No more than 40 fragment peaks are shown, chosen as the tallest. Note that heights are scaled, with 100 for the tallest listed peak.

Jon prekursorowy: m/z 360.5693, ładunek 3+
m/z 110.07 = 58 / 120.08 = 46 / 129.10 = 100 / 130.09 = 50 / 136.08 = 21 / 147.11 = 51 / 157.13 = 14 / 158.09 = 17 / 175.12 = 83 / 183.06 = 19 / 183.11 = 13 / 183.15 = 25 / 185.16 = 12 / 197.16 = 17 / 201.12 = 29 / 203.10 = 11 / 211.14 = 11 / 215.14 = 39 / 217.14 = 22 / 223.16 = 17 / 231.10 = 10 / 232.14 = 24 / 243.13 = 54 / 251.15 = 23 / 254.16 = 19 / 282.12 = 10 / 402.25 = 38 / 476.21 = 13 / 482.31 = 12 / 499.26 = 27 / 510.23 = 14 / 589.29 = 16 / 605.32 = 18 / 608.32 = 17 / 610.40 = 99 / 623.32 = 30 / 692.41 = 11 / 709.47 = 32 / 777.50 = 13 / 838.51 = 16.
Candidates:
1) KLEVPRPLK (prob. 99%)
Calculated mass: 1078.6863 Da; Error: -0.2 ppm; Intensity explained: 34%; Bonds covered: 4 of 8; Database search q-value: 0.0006; Observed mass: 1078.686 Da; Residues whose order the peaks leave open: K1-L2, P5-L8
Annotation: y1 (147.11), y5 (610.40), y6 (709.47), y7 (838.51), y1-H2O (129.10), y1-NH3 (130.09), b7-NH3++ (402.25)

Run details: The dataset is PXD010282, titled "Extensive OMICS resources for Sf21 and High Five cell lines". Species in the dataset: Spodoptera frugiperda and Trichoplusia ni. The sample: strain: Sf21; material: cells; extract: tryptic peptides, high pH reversed-phase prefractionated; method: MaxQuant Andromeda peak list, HCD FTMS. Proteins were proteolysed with trypsin. Fragment m/z values are singly charged equivalents where a charge could be assigned, and as recorded otherwise.